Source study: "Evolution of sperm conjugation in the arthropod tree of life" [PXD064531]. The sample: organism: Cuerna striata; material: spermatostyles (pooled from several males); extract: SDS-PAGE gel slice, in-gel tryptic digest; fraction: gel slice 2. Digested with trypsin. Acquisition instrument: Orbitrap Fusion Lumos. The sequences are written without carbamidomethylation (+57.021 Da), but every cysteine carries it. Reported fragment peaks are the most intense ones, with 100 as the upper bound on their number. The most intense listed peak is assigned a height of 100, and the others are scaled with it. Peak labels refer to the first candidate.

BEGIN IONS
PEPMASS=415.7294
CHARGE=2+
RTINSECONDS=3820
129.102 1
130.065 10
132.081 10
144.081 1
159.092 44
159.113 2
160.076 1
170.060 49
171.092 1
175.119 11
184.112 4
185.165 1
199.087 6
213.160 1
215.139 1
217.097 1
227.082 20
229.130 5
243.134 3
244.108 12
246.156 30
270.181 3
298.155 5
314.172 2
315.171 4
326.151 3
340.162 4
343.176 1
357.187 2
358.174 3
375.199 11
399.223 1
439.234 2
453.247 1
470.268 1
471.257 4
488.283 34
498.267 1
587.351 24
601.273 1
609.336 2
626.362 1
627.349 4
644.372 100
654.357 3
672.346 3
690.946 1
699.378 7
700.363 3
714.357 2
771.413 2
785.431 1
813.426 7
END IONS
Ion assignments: 175.119 [y1] | 488.283 [y4] | 587.351 [y5] | 644.372 [y6] | 244.108 [b2] | 343.176 [b3] | 470.268 [y4-H2O] | 471.257 [y4-NH3] | 626.362 [y6-H2O] | 627.349 [y6-NH3] | 314.172 [internal EAI] | 159.092 [imm(W)]
Possible sequences:
1) WGVEAIR: likely, 70%
Observed mass: 829.444 Da